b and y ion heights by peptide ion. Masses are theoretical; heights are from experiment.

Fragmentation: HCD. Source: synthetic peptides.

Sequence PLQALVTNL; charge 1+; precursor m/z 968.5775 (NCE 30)
211.144,14.0 = b2;
246.145,3.0 = y2;
339.203,84.0 = b3;
347.193,4.0 = y3;
410.240,100.0 = b4;
523.324,71.0 = b5;
622.392,31.0 = b6;
723.440,8.0 = b7;
837.483,4.0 = b8

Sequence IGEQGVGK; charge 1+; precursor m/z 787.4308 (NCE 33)
147.113,13.0 = y1;
171.113,12.0 = b2;
204.134,52.0 = y2;
300.155,24.0 = b3;
303.203,32.0 = y3;
360.224,100.0 = y4;
428.214,15.0 = b4;
485.235,38.0 = b5;
488.283,33.0 = y5;
584.304,27.0 = b6;
617.325,24.0 = y6;
641.325,8.0 = b7;
674.347,41.0 = y7

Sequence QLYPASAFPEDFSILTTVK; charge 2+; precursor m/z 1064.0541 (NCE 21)
242.150,38.1 = b2;
405.213,71.4 = b3;
448.277,4.8 = y4;
573.303,9.5 = b5;
660.335,4.8 = b6;
731.372,19.0 = b7;
861.951,100.0 = y16²⁺;
878.441,28.6 = b8;
943.483,57.1 = y17²⁺;
1249.667,81.0 = y11;
1396.736,38.1 = y12;
1467.773,14.3 = y13;
1554.805,14.3 = y14;
1722.895,57.1 = y16

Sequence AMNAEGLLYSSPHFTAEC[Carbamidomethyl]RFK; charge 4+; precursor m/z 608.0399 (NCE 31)
147.113,6.0 = y1;
203.085,18.0 = b2;
305.660,2.0 = y4²⁺;
317.128,16.0 = b3;
388.165,5.0 = b4;
399.194,2.0 = y9³⁺;
431.545,3.0 = y10³⁺;
456.224,2.0 = y7²⁺;
460.556,1.0 = y11³⁺;
489.566,1.0 = y12³⁺;
517.208,2.0 = b5;
529.758,3.0 = y8²⁺;
543.921,3.0 = y13³⁺;
574.229,2.0 = b6;
581.615,3.0 = y14³⁺;
598.287,18.0 = y9²⁺;
610.313,7.0 = y4;
638.317,3.0 = y16³⁺;
646.814,45.0 = y10²⁺;
681.332,5.0 = y17³⁺;
687.313,4.0 = b7;
690.330,20.0 = y11²⁺;
733.846,73.0 = y12²⁺;
739.356,5.0 = y5;
800.397,3.0 = b8;
810.393,7.0 = y6;
815.378,100.0 = y13²⁺;
871.920,53.0 = y14²⁺;
911.440,14.0 = y7;
928.462,6.0 = y15²⁺;
956.972,27.0 = y16²⁺;
1021.494,12.0 = y17²⁺;
1057.012,2.0 = y18²⁺;
1058.509,12.0 = y8;
1195.568,3.0 = y9;
1292.620,7.0 = y10;
1379.652,2.0 = y11;
1466.685,2.0 = y12

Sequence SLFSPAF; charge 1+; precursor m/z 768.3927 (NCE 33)
166.086,4.0 = y1;
201.123,25.0 = b2;
237.123,13.0 = y2;
334.176,100.0 = y3;
348.192,18.0 = b3;
421.208,27.0 = y4;
435.224,8.0 = b4;
532.277,2.0 = b5;
603.314,2.0 = b6

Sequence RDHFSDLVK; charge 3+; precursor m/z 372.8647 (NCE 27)
147.113,27.0 = y1;
205.101,17.0 = b3²⁺;
246.181,8.0 = y2;
272.135,17.0 = b2;
278.635,7.0 = b4²⁺;
322.151,9.0 = b5²⁺;
354.700,2.0 = y6²⁺;
359.265,6.0 = y3;
379.664,100.0 = b6²⁺;
409.194,51.0 = b3;
423.229,1.0 = y7²⁺;
436.206,11.0 = b7²⁺;
474.292,6.0 = y4;
485.741,1.0 = b8²⁺;
556.263,2.0 = b4;
561.324,25.0 = y5;
708.393,7.0 = y6;
758.322,40.0 = b6;
871.406,16.0 = b7

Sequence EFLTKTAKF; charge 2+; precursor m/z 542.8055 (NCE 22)
166.086,60.7 = y1;
277.118,89.3 = b2;
294.181,21.4 = y2;
390.202,21.4 = b3;
404.750,42.8 = y7²⁺;
460.266,32.2 = b8²⁺;
466.266,21.4 = y4;
478.284,53.6 = y8²⁺;
594.361,28.6 = y5;
695.409,96.4 = y6;
791.430,17.9 = b7;
808.493,100.0 = y7;
919.525,25.0 = b8

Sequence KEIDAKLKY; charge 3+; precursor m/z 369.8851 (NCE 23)
182.081,6.0 = y1;
276.181,3.0 = y4²⁺;
310.176,2.0 = y2;
311.700,100.0 = y5²⁺;
369.213,1.0 = y6²⁺;
371.229,1.0 = b3;
423.260,12.0 = y3;
425.755,3.0 = y7²⁺;
463.787,3.0 = b8²⁺;
486.256,31.0 = b4;
490.277,7.0 = y8²⁺;
551.355,3.0 = y4;
557.293,2.0 = b5;
737.419,2.0 = y6;
798.472,1.0 = b7

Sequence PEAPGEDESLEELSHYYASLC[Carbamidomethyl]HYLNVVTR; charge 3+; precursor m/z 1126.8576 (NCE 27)
175.119,6.0 = y1;
227.103,38.0 = b2;
298.140,60.0 = b3;
375.235,4.0 = y3;
581.257,4.0 = b6;
588.346,6.0 = y5;
696.284,4.0 = b7;
701.430,8.0 = y6;
716.872,4.0 = y12²⁺;
798.404,4.0 = y13²⁺;
810.855,6.0 = b15²⁺;
864.494,10.0 = y7;
879.935,8.0 = y14²⁺;
892.386,8.0 = b16²⁺;
948.465,6.0 = y15²⁺;
973.918,4.0 = b17²⁺;
991.981,8.0 = y16²⁺;
1001.553,8.0 = y8;
1048.523,6.0 = y17²⁺;
1109.495,6.0 = b20²⁺;
1113.044,10.0 = y18²⁺;
1161.583,14.0 = y9;
1177.565,10.0 = y19²⁺;
1234.107,8.0 = y20²⁺;
1277.623,20.0 = y21²⁺;
1283.527,6.0 = b12;
1342.145,18.0 = y22²⁺;
1361.699,10.0 = y11;
1432.737,10.0 = y12;
1464.179,8.0 = y24²⁺;
1492.690,14.0 = y25²⁺;
1541.217,100.0 = y26²⁺;
1576.735,14.0 = y27²⁺;
1595.800,10.0 = y13;
1758.863,4.0 = y14

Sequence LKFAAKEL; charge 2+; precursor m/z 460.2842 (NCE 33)
132.102,19.0 = y1;
242.186,57.0 = b2;
261.145,7.0 = y2;
389.239,78.0 = y3;
394.737,11.0 = b7²⁺;
403.742,69.0 = y7²⁺;
460.277,65.0 = y4;
531.314,48.0 = y5;
659.424,5.0 = b6;
678.382,100.0 = y6;
788.466,4.0 = b7;
806.477,19.0 = y7